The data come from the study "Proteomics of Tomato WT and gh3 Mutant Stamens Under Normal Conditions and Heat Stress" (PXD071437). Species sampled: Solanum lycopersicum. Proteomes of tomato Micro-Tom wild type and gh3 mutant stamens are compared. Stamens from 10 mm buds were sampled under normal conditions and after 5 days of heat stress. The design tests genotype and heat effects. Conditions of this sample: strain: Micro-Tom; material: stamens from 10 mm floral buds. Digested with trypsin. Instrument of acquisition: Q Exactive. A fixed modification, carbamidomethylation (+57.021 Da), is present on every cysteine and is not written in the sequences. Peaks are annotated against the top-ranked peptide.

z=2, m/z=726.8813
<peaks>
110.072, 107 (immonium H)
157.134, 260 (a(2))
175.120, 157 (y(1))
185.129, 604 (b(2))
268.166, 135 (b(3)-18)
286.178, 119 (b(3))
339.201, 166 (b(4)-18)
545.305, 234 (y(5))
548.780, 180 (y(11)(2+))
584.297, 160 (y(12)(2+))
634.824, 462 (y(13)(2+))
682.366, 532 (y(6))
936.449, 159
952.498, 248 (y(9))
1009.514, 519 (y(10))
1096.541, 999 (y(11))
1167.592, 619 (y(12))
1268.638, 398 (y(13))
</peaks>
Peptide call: ALTASGGNVHAAVER (prob. 99%)
Mods: none; Theoretical neutral mass: 1451.7481 Da; Share of listed intensity explained: 97%; Protein match: Uncharacterized protein (LOC101265008, A0A3Q7FI77); Neutral mass: 1451.748 Da